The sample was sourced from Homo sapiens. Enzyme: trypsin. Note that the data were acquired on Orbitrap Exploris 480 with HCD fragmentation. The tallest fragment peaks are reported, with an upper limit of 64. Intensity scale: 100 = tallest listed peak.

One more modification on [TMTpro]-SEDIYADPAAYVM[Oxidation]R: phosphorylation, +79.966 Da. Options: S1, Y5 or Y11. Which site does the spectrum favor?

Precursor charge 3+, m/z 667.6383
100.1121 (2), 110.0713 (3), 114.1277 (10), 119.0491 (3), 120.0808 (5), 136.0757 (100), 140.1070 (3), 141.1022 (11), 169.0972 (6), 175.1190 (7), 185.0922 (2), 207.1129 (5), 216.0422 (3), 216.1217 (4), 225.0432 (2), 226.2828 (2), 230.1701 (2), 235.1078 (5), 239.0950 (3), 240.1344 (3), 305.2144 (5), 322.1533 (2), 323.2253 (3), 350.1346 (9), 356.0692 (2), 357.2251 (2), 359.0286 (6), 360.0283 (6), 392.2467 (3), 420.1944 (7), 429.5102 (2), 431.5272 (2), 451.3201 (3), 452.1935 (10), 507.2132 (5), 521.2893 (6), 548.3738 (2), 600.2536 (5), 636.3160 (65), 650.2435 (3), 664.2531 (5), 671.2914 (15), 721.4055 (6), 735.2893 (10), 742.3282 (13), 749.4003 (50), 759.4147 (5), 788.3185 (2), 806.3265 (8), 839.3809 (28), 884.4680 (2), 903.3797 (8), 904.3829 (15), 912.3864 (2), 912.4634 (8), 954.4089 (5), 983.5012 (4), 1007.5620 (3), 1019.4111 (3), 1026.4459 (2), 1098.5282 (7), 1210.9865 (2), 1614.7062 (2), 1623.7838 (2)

The fragment evidence, y7(2+) at 452.1935, y5 at 735.2893 and y7 at 903.3797, agrees with Y11 but not with Y5. y7(2+) at 452.1935, b3 at 636.3160 and b4 at 749.4003: consistent with Y11, not with S1. The site turns out to be Y11: [TMTpro]-SEDIYADPAAY[Phospho]VM[Oxidation]R.

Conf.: 99%
Annotated peaks:
mz,ion
136.0757,immonium Y
141.1022,internal PA-28
169.0972,internal PA
175.1190,y1
207.1129,internal YA-28
216.0422,immonium Y(ph)
235.1078,internal YA
240.1344,internal PAA
305.2144,tag ion
322.1533,y2
350.1346,internal YAD
357.2251,y3-64
392.2467,b1
420.1944,y7-64(2+)
452.1935,y7(2+)
521.2893,b2
600.2536,y4-64
636.3160,b3
664.2531,y4
671.2914,y5-64
721.4055,a4
735.2893,y5
742.3282,y6-64
749.4003,b4
806.3265,y6
839.3809,y7-64
884.4680,a5
903.3797,y7
912.4634,b5
954.4089,y8-64
983.5012,b6
1098.5282,b7